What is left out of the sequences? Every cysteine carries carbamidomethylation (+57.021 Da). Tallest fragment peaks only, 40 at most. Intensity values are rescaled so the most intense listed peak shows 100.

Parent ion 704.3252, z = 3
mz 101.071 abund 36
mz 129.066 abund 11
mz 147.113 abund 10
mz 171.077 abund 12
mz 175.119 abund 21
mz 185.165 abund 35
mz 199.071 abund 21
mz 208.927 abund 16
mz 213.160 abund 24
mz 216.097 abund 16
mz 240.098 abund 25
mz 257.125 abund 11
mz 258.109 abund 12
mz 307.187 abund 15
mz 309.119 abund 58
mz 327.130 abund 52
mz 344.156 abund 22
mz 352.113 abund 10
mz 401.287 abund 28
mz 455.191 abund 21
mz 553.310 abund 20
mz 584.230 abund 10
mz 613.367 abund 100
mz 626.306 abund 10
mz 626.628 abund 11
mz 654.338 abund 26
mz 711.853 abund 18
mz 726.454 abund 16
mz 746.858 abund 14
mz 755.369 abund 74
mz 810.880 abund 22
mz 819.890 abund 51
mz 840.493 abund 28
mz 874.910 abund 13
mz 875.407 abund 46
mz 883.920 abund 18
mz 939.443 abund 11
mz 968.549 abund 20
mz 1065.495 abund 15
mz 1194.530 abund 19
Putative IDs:
- ESQQESDSN(+0.98)HQNLPDLIR - good
Mods: deamidation on N9; Molecular formula: C85H135N27O36; Mass error: -1.2 ppm
Annotated peaks: imm Q 101.071 | y1 175.119 | b2-18 199.071 | int. SQ 216.097 | int. QE-18 240.098 | int. QQ 257.125 | int. QE 258.109 | y5^2+ 307.187 | b3-18 327.130 | int. SQQ 344.156 | y3 401.287 | b4-18 455.191 | y9^2+ 553.310 | b5-18 584.230 | y5 613.367 | y11^2+ 654.338 | y12^2+ 711.853 | y6 726.454 | y13-17^2+ 746.858 | y13^2+ 755.369 | y14-18^2+ 810.880 | y14^2+ 819.890 | y7 840.493 | y15-18^2+ 874.910 | y15-17^2+ 875.407 | y15^2+ 883.920 | y16-17^2+ 939.443 | y8 968.549

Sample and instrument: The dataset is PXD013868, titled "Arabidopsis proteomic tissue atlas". The specimen is from Arabidopsis thaliana. Conditions of this sample: strain: Columbia-0; genotype: wild type. Protease: trypsin. MS/MS on Q Exactive HF, fragmentation by HCD.